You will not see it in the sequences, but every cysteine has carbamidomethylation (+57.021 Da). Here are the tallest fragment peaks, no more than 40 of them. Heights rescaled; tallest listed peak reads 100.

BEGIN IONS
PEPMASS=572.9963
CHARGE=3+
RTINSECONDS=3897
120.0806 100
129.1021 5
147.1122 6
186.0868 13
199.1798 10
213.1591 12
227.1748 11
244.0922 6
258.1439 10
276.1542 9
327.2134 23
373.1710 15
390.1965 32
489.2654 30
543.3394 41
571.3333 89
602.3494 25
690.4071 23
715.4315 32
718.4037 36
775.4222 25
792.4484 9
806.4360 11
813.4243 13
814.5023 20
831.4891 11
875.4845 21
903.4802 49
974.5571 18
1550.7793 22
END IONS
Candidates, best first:
* RGLPFFGQVLLVNEK (prob. 99%)
Modified residues: none; Theoretical neutral mass: 1715.9723 Da; Explained intensity: 89%; Bonds covered: 11 of 14; Protein's organism: Bos taurus; Precursor neutral mass: 1715.967 Da; Stretches of unproven order: R1-L3, P4-F5
Assigned peaks: 120.08 (Imm-F), 571.33 (b5), 903.48 (b8), 543.34 (a5), 718.40 (b6), 390.20 (y3), 715.43 (y6), 489.27 (y4), 602.35 (y5), 775.42 (b7), 690.41 (a6), 327.21 (b3), 875.48 (a8), 814.50 (y7), 373.17 (y3-NH3), 186.09 (int. GQ), 213.16 (int. VL), 227.17 (int. LL), 258.14 (y2-H2O), 199.18 (int. LL-CO), 276.15 (y2), 244.09 (int. NE), 147.11 (y1), 129.10 (y1-H2O)

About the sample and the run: Source species: Bos taurus. Sample details: strain: TBL20 (BL20 infected with Theileria annulata Hissar); material: extracellular vesicles from culture supernatant; treatment: Theileria annulata infection; time: 12 hours conditioning; medium: RPMI with 20% EV-depleted fetal calf serum; extract: ultracentrifugation EV pellet, tryptic digest. Protease used: trypsin. MS instrument: Q Exactive.